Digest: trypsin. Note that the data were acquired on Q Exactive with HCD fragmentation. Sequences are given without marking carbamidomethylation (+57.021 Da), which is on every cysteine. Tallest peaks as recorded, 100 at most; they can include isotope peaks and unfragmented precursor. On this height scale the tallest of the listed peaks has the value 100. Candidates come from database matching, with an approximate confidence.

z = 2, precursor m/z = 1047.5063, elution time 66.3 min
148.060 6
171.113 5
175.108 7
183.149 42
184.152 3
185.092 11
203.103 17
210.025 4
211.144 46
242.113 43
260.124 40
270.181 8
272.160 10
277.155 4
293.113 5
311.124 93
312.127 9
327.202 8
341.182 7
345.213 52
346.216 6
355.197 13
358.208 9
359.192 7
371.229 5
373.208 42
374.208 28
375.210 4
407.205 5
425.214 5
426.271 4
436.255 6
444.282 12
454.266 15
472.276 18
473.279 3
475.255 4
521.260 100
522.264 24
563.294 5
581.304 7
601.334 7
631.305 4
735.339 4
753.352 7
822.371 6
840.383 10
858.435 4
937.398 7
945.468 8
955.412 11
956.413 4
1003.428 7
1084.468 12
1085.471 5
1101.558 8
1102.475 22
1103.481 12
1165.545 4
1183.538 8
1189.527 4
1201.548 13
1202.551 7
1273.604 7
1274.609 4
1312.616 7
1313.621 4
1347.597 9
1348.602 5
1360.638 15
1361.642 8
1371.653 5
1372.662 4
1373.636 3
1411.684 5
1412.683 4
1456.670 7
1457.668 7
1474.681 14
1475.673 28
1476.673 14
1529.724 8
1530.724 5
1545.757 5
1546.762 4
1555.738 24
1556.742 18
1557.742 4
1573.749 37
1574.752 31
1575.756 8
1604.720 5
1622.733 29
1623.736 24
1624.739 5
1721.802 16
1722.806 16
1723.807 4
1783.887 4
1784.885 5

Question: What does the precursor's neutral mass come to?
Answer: Mass (neutral) 2092.998 Da, computed as (m/z − 1.00728) × 2.

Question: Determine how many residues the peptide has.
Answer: Its length is 20 residues.

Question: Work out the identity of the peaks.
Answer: y1 148.060, y2 311.124, y4 521.260, y7 858.435, y8 945.468, y10 1101.558, y12 1273.604, y13 1360.638, y14 1475.673, y15 1622.733, y16 1721.802, b2 203.103, b3 260.124, b4 373.208, b5 472.276, b14 1373.636, b15 1474.681, b16 1573.749, b18 1783.887, y2-H2O 293.113, y15-H2O 1604.720, b2-H2O 185.092, b3-H2O 242.113, b4-H2O 355.197, b5-H2O 454.266, b6-H2O 601.334, b15-H2O 1456.670, b16-H2O 1555.738, a2 175.108, a4 345.213, a5 444.282, a16 1545.757, int. GI 171.113, int. PI-CO 183.149, int. PI 211.144, int. GIV 270.181, int. TGI 272.160, int. IY 277.155, int. TGIV 371.229, int. PIY 374.208, int. VSHT 425.214, int. VPIY 473.279, int. IVFD 475.255, int. PI-CO isotope 184.152, y2 isotope 312.127, a4 isotope 346.216, int. PIY isotope 375.210, y4 isotope 522.264, y12 isotope 1274.609, y13 isotope 1361.642, b15-H2O isotope 1457.668, y14 isotope 1476.673, a16 isotope 1546.762, b16-H2O isotope 1556.742, b16-H2O 2nd isotope 1557.742, b16 isotope 1574.752, b16 2nd isotope 1575.756, y15 isotope 1623.736, y15 2nd isotope 1624.739, y16 isotope 1722.806, y16 2nd isotope 1723.807, b18 isotope 1784.885

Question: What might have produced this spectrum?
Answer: TTGIVFDSGDGVSHTVPIYE - 99%

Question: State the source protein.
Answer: Actin (PLOB_00035837, A0ABN8MVY4), residues 890 to 909; number of other genes with the same peptide: 2.